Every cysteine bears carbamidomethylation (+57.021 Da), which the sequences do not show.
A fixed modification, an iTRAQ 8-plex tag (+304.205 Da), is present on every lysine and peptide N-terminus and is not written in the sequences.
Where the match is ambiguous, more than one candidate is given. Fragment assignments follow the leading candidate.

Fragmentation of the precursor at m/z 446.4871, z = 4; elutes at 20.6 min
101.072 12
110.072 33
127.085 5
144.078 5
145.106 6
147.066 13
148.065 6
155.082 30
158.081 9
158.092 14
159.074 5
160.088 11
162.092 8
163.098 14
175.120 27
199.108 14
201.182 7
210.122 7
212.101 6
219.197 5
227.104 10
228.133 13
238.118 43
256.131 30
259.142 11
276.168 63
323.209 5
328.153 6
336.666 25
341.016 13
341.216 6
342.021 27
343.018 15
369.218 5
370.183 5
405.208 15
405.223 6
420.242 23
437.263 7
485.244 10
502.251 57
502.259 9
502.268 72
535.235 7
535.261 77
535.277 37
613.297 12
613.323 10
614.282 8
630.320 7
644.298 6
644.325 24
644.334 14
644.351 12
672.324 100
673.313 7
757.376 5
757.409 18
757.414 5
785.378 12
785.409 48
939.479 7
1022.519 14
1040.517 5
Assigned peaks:
175.12: y1
276.17: y2
405.21: y3
502.26: y4
630.32: y5
420.24: b1
535.26: b2
672.32: b3
336.67: b3(2+)
785.41: b4
939.48: b6
1040.52: b7
158.09: y1-17
259.14: y2-17
485.24: y4-17
613.30: y5-17
1022.52: b7-18
644.33: a3
757.41: a4
127.09: int. PG-28
155.08: int. PG
199.11: int. PE-28
227.10: int. PE
405.22: int. HIPG
101.07: Q immonium
110.07: H immonium
Peptide: DDHIPGTLQPETR
Match probability: 0.99
Next best: -
Modifications: only the fixed ones | Matched intensity: 52% | Backbone bonds with an ion: 11 of 12 | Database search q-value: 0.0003 | Species: Felis catus | Precursor neutral mass: 1781.919 Da | Order taken from the database: P5-G6

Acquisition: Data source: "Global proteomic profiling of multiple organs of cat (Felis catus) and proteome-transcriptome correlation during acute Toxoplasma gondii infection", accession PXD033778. The sample was prepared from Felis catus. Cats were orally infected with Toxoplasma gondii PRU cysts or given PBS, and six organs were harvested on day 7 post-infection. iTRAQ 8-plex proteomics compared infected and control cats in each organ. Sample conditions: time: 7 days post-infection. Digestion was done with trypsin. Data acquired on TripleTOF 5600.